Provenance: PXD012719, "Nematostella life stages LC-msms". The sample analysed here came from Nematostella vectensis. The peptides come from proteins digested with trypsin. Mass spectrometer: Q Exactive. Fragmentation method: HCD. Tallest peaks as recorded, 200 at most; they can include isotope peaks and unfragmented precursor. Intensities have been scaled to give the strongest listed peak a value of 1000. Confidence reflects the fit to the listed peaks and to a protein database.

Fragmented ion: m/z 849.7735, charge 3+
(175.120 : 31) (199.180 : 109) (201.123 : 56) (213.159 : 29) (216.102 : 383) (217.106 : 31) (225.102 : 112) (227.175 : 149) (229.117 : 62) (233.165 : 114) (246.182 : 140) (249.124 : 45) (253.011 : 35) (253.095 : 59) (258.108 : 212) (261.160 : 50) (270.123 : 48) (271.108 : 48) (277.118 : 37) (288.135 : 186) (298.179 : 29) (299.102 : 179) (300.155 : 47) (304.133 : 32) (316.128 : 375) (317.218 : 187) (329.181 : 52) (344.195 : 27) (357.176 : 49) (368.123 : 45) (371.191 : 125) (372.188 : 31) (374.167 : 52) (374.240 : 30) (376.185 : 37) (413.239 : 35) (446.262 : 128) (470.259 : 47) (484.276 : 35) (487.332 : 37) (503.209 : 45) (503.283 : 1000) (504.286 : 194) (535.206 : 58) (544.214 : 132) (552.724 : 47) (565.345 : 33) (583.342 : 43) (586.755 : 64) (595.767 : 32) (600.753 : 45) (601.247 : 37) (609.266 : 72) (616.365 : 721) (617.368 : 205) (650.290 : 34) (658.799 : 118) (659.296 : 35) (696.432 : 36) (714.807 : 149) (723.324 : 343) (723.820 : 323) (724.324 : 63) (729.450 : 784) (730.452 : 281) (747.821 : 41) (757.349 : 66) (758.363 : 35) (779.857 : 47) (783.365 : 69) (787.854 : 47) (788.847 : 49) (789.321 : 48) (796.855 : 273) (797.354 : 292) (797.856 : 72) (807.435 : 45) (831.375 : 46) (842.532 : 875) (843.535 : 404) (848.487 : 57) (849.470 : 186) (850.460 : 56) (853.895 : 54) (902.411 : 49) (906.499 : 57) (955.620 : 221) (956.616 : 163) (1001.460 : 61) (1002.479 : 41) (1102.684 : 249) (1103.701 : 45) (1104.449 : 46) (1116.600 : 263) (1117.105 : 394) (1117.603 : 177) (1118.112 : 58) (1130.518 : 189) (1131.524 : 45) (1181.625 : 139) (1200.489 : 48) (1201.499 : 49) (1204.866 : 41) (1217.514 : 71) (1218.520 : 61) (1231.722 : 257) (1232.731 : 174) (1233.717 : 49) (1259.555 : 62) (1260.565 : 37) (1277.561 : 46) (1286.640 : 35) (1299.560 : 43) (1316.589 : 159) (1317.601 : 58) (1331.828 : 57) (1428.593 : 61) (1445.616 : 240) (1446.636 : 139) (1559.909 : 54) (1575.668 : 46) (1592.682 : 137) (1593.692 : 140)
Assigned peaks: [(199.180, "int(IL-CO)"), (201.123, "int(DL-CO)"), (213.159, "int(LV)"), (227.175, "int(IL)"), (229.117, "int(DL)"), (233.165, "int(FI-CO)"), (246.182, "y2"), (249.124, "int(EF-CO)"), (253.095, "int(HD)"), (258.108, "int(GEA)"), (261.160, "int(FI)"), (277.118, "int(EF)"), (288.135, "a2"), (300.155, "int(LGE)"), (316.128, "b2"), (317.218, "y3"), (357.176, "int(GEAV)"), (371.191, "int(LGEA)"), (374.167, "int(SSQA)"), (376.185, "int(VEF)"), (413.239, "int(LLGE)"), (446.262, "y4"), (503.283, "y5"), (504.286, "y5 M+1"), (544.214, "b9-NH3(2+)"), (552.724, "b9(2+)"), (600.753, "b10-NH3(2+)"), (609.266, "b10(2+)"), (616.365, "y6"), (617.368, "y6 M+1"), (650.290, "b11-NH3(2+)"), (658.799, "b11(2+)"), (659.296, "b11(2+) M+1"), (714.807, "b12-NH3(2+)"), (723.324, "b12(2+)"), (723.820, "b12(2+) M+1"), (724.324, "b12(2+) M+2"), (729.450, "y7"), (730.452, "y7 M+1"), (787.854, "b13-H2O(2+)"), (796.855, "b13(2+)"), (797.354, "b13(2+) M+1"), (797.856, "b13(2+) M+2"), (842.532, "y8"), (843.535, "y8 M+1"), (955.620, "y9"), (956.616, "y9 M+1"), (1102.684, "y10"), (1104.449, "b9"), (1116.600, "y20(2+)"), (1117.105, "y20(2+) M+1"), (1117.603, "y20(2+) M+2"), (1118.112, "y20(2+) M+3"), (1200.489, "b10-NH3"), (1201.499, "b10-NH3 M+1"), (1217.514, "b10"), (1218.520, "b10 M+1"), (1231.722, "y11"), (1232.731, "y11 M+1"), (1299.560, "b11-NH3"), (1316.589, "b11"), (1317.601, "b11 M+1"), (1428.593, "b12-NH3"), (1445.616, "b12"), (1575.668, "b13-NH3"), (1592.682, "b13"), (1593.692, "b13 M+1")]
Sequence: WESSQAYHDLVEFILLLGEAVK, secure
Modified residues: none; Explained intensity: 77%; Cleavages seen: 13 of 21; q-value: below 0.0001